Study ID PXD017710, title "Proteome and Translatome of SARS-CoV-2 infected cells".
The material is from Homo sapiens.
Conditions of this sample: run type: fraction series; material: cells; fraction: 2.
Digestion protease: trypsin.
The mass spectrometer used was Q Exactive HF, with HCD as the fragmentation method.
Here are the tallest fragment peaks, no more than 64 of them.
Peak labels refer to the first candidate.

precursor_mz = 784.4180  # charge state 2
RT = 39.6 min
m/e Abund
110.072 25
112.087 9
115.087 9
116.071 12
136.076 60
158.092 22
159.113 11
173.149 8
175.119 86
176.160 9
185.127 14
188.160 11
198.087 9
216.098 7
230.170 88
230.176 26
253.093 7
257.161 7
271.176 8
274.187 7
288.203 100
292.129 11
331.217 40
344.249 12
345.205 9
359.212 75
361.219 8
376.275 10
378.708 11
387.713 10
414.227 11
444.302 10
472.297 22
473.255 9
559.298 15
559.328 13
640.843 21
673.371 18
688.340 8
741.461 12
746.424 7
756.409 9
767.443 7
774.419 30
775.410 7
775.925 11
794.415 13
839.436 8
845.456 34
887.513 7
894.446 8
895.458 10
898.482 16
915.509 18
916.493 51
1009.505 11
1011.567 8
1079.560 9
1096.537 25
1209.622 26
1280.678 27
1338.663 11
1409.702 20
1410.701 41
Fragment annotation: y(1) +R 175.119, y(2) +V 274.187, y(3) +S 361.219, y(7) 794.415, y(8) +T 895.458, y(9) +N 1009.505, y(10) +S 1096.537, y(11) +L 1209.622, b(1) +(+229.16)-E 359.212, b(2) +L 472.297, b(3) +S 559.328, b(4) +N 673.371, b(5) +T 774.419, b(6) +A 845.456, b(7) +A 916.493, b(8) +Y 1079.560, y(1)-NH3 158.092, y(2)-NH3 257.161, b(5)-H2O 756.409, b(7)-H2O 898.482, a(1) 331.217, a(2) 444.302, a(5) 746.424, precursor-H2O²⁺ 775.410, NT-H2O internal 198.087, NT internal 216.098, YQ internal 292.129, imm R-NH3 112.087, imm Y 136.076, intact tag 230.170
Putative peptide: (+229.16)-ELSNTAAYQSVR
Assignment confidence: 0.99
Mods: a TMT 6/10/11-plex tag on the N-terminus; Chemical formula: C64[13C]4H111N18[15N]O23; Theoretical neutral mass: 1566.8205 Da; Matched intensity: 58%; Bonds covered: 11 of 11; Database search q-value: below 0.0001; Protein match: Sialate O-acetylesterase (SIAE, Q9HAT2); Location: 142-153; Measured neutral mass: 1566.821 Da